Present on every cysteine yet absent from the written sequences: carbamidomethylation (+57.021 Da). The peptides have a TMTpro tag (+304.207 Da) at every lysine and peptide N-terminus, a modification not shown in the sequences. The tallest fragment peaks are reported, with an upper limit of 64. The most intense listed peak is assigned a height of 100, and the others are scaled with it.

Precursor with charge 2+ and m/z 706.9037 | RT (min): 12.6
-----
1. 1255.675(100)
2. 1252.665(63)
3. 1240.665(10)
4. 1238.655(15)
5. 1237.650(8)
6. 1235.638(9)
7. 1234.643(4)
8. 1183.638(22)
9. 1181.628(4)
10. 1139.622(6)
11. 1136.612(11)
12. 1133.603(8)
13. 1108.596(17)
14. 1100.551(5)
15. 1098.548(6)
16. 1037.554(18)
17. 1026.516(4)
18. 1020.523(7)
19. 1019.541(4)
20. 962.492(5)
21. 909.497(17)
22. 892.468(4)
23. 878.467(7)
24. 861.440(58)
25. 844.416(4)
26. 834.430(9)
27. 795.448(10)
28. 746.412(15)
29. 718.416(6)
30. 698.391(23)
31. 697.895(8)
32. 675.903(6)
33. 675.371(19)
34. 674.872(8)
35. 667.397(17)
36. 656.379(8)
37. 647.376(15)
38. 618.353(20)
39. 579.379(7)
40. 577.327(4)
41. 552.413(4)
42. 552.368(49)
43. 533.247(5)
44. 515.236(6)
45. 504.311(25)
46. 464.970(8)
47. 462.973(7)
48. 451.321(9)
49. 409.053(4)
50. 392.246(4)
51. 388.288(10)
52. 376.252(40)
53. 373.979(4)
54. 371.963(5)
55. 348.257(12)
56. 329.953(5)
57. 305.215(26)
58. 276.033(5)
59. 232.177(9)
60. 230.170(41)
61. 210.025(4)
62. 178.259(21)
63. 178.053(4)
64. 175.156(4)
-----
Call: AQNQDKT (very high)
Theoretical neutral mass: 1411.7916 Da | Explained intensity: 42% | Bonds covered: 6 of 6 | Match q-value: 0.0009 | Taxon: Mus musculus | Measured neutral mass: 1411.793 Da | Stretches of unproven order: none
Ions assigned:
-----
1. 1255.675(100) unknown
2. 1252.665(63) unknown
3. 1240.665(10) unknown
4. 1238.655(15) unknown
5. 1237.650(8) unknown
6. 1235.638(9) unknown
7. 1234.643(4) unknown
8. 1183.638(22) unknown
9. 1181.628(4) unknown
10. 1139.622(6) unknown
11. 1136.612(11) unknown
12. 1133.603(8) unknown
13. 1108.596(17) unknown
14. 1100.551(5) unknown
15. 1098.548(6) unknown
16. 1037.554(18) y6
17. 1026.516(4) unknown
18. 1020.523(7) y6-NH3
19. 1019.541(4) y6-H2O
20. 962.492(5) unknown
21. 909.497(17) y5
22. 892.468(4) y5-NH3
23. 878.467(7) unknown
24. 861.440(58) b5
25. 844.416(4) b5-NH3
26. 834.430(9) unknown
27. 795.448(10) y4
28. 746.412(15) b4
29. 718.416(6) a4
30. 698.391(23) precursor-NH3(2+)
31. 697.895(8) precursor-H2O(2+)
32. 675.903(6) unknown
33. 675.371(19) unknown
34. 674.872(8) unknown
35. 667.397(17) y3
36. 656.379(8) unknown
37. 647.376(15) b6(2+)
38. 618.353(20) b3
39. 579.379(7) unknown
40. 577.327(4) unknown
41. 552.413(4) unknown
42. 552.368(49) y2
43. 533.247(5) unknown
44. 515.236(6) unknown
45. 504.311(25) b2
46. 464.970(8) unknown
47. 462.973(7) unknown
48. 451.321(9) unknown
49. 409.053(4) unknown
50. 392.246(4) unknown
51. 388.288(10) unknown
52. 376.252(40) b1
53. 373.979(4) unknown
54. 371.963(5) unknown
55. 348.257(12) a1
56. 329.953(5) unknown
57. 305.215(26) cleaved tag
58. 276.033(5) unknown
59. 232.177(9) unknown
60. 230.170(41) unknown
61. 210.025(4) unknown
62. 178.259(21) unknown
63. 178.053(4) unknown
64. 175.156(4) unknown
-----

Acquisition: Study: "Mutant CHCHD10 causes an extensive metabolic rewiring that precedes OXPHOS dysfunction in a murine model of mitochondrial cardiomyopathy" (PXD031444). Species sampled: Mus musculus. Experimental condition: material: heart. Digestion was done with trypsin. Spectra were acquired by HCD fragmentation; the instrument was Orbitrap Fusion Lumos.